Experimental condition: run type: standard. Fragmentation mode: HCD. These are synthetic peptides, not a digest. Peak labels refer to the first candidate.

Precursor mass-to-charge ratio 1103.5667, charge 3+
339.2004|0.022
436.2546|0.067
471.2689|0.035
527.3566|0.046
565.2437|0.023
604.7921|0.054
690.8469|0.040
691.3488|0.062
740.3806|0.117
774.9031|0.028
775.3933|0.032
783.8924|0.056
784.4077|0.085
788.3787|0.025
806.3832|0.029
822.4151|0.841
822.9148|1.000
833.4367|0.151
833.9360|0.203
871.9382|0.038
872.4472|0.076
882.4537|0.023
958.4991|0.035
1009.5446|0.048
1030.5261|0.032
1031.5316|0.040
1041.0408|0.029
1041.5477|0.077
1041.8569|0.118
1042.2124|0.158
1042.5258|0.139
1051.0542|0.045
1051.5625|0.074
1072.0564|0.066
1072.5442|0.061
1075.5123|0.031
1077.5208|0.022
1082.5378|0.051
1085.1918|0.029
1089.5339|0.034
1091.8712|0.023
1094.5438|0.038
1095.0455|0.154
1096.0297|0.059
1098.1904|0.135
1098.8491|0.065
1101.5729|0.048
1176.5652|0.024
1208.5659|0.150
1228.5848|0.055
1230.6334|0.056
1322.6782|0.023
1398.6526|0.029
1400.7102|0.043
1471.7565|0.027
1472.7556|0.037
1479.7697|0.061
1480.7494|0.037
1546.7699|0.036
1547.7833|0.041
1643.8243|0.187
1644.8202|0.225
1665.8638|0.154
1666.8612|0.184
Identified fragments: 822.9148 = y14 2+ isotope, 822.4151 = y14 2+, 1644.8202 = y14 isotope, 833.9360 = b16 2+ isotope, 1643.8243 = y14, 1666.8612 = b16 isotope, 1665.8638 = b16, 833.4367 = b16 2+, 1208.5659 = y10, 1042.5258 = b20-NH3 2+, 872.4472 = y15 2+ isotope, 1051.5625 = b20 2+ isotope, 436.2546 = int(PPQI), 783.8924 = b15 2+, 1228.5848 = b12, 604.7921 = y10 2+, 1051.0542 = b20 2+, 1547.7833 = y13 isotope, 871.9382 = y15 2+, 1546.7699 = y13, 775.3933 = b15-NH3 2+, 1041.0408 = y18 2+, 774.9031 = b15-H2O 2+, 882.4537 = b9, 339.2004 = int(PLQ)
Possible identities:
* SVPQASSPKSQMPLQVPPQIPC[+57.0215]QDIFSVSR, low, 60%
Measured neutral mass: 3307.678 Da